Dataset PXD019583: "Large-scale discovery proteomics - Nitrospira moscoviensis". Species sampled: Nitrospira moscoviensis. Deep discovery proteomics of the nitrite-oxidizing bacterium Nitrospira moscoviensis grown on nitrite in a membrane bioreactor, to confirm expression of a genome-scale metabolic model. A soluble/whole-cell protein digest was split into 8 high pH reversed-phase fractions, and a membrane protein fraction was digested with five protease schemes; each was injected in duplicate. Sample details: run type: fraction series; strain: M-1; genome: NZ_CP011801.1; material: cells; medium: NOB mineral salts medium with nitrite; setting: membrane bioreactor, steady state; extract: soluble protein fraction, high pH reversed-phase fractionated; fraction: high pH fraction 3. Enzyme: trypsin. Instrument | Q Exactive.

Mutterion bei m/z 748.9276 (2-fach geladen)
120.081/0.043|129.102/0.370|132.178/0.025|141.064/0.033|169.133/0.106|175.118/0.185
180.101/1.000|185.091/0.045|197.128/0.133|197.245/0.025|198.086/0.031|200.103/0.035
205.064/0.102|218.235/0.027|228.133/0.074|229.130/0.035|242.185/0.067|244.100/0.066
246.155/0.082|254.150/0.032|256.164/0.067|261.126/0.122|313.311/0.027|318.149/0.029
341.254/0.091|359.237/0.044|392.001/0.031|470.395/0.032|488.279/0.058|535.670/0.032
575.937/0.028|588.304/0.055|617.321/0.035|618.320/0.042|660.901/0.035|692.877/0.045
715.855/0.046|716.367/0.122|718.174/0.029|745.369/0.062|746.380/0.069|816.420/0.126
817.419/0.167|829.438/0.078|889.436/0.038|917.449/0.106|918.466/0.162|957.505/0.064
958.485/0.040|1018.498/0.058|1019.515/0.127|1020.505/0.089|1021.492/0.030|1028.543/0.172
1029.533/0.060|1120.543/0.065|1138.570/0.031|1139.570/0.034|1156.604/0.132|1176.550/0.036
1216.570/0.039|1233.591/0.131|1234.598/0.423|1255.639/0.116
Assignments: y(1) (175.118), y(5) (588.304), y(6) (716.367), y(8) (957.505), y(9) (1028.543), y(10) (1156.604), b(2) (242.185), b(3) (341.254), y(10)-17 (1139.570)
Peptide: LKVQAQIQGEQVR
Probability correct: 98%
Theoretical neutral mass: 1495.8471 Da; Intensity explained: 16%; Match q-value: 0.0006; Source protein: Nucleotide-binding protein NITMOv2_0611 (NITMOv2_0611, A0A0K2G8W6); Precursor neutral mass: 1495.841 Da; Order not fixed by the main ion series: L1-K2, Q6-I7, G9-V12
Probably mixed in: LM[+15.9949]GGTTTAQEEIAR, 2+, precursor 747.36. Ions: y(2) (246.155), b(2) (261.126), b(3) (318.149), y(3) (359.237), y(4) (488.279), y(5) (617.321), y(7) (816.420)